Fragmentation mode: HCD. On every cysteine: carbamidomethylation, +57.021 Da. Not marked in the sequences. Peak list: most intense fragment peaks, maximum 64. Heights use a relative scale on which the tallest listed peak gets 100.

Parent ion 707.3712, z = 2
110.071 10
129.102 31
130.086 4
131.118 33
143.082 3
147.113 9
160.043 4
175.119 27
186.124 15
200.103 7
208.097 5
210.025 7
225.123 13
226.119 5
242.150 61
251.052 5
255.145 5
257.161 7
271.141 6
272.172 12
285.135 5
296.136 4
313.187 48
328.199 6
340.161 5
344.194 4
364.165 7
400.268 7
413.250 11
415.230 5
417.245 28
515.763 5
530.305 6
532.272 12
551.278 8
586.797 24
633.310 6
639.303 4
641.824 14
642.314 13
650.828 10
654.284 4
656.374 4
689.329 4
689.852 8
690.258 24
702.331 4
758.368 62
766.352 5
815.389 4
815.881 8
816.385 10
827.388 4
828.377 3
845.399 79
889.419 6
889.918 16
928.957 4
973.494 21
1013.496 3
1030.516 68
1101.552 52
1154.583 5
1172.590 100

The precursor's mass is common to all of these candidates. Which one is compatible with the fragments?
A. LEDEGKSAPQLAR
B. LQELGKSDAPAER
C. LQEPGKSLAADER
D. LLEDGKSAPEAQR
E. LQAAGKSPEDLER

LQAAGKSPEDLER, choice E. Per candidate, the matched b and y ions number 3 for A, 5 for B, 5 for C, 4 for D and 16 for E.

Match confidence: almost certain, 99%
Fragment assignments:
  143.082 internal AA
  175.119 y1
  186.124 internal GK
  200.103 internal QA
  225.123 b2-NH3
  242.150 b2
  257.161 internal AGK
  271.141 internal QAA
  313.187 b3
  328.199 internal AAGK
  344.194 internal AGKS
  417.245 y3
  515.763 y9++
  532.272 y4
  551.278 y10++
  586.797 y11++
  641.824 y12-H2O++
  642.314 y12-NH3++
  650.828 y12++
  656.374 b7
  758.368 y6
  827.388 y7-H2O
  828.377 y7-NH3
  845.399 y7
  973.494 y8
  1013.496 y9-NH3
  1030.516 y9
  1101.552 y10
  1154.583 y11-H2O
  1172.590 y11